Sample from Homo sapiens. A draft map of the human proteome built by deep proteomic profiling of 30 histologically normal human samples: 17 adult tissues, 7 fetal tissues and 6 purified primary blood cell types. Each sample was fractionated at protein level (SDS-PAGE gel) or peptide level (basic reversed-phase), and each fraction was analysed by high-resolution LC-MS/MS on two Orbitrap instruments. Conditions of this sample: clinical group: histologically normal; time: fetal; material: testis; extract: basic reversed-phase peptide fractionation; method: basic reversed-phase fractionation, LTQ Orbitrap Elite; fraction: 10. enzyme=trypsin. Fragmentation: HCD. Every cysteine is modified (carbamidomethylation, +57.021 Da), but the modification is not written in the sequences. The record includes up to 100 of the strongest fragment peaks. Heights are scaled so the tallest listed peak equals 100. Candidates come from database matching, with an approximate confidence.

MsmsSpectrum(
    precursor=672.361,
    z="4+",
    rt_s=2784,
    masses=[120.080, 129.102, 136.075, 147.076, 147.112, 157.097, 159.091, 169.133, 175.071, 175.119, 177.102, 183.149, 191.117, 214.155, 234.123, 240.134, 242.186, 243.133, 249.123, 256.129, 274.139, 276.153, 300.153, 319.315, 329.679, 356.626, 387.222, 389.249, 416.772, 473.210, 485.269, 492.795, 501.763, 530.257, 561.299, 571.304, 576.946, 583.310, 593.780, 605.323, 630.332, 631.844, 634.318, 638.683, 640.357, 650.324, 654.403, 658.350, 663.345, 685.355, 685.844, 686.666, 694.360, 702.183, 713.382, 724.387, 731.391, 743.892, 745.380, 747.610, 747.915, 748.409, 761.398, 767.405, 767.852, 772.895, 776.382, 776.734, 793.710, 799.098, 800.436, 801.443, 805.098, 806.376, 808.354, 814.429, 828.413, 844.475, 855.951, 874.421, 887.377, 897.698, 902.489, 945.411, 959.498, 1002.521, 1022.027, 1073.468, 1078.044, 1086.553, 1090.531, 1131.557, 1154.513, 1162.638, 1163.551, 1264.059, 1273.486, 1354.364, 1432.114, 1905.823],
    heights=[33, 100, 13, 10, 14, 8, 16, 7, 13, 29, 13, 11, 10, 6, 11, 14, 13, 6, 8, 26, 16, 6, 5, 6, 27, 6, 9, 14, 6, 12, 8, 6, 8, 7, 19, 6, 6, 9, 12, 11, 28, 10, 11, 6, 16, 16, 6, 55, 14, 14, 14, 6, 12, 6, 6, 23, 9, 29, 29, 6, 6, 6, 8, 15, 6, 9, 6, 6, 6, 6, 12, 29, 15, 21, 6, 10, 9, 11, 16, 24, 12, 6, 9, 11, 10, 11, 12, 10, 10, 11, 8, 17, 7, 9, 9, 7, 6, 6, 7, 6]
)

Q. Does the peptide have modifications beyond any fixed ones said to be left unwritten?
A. No modifications to list.

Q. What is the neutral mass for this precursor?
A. A neutral mass of 2685.415 Da follows from (m/z − 1.00728) × 4.

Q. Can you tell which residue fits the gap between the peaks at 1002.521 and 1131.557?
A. Delta = 129.036; match: glutamate (E) (residue mass 129.043).

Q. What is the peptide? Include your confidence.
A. SSVLKESLDQLVQKEKESPGDLTR (near certain, 99%)

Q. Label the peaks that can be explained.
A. 147.076 a2, 175.071 b2, 175.119 y1, 242.186 int(LK), 256.129 b3-H2O, 274.139 b3, 329.679 y6^2, 387.222 b4, 389.249 y3, 485.269 int(VQKE), 501.763 y9^2, 561.299 y5, 630.332 y11^2, 658.350 y6, 685.355 y12-H2O^2, 685.844 y12-NH3^2, 694.360 y12^2, 713.382 b7-H2O, 731.391 b7, 743.892 y13^2, 745.380 y7, 767.405 y20^3, 800.436 y14^2, 805.098 y21^3, 844.475 b8, 855.951 y15-NH3^2, 874.421 y8, 959.498 b9, 1002.521 y9, 1022.027 y18^2, 1078.044 y19-NH3^2, 1086.553 y19^2, 1131.557 y10

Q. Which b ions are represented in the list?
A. b2, b3, b4, b7, b8 and b9.

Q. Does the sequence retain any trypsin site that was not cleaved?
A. The chain stayed uncut after K5, K14 and K16, which makes 3.

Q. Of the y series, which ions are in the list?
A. y1, y3, y5, y6, y7, y8, y9, y10, y11, y12, y13, y14, y18, y19, y20 and y21.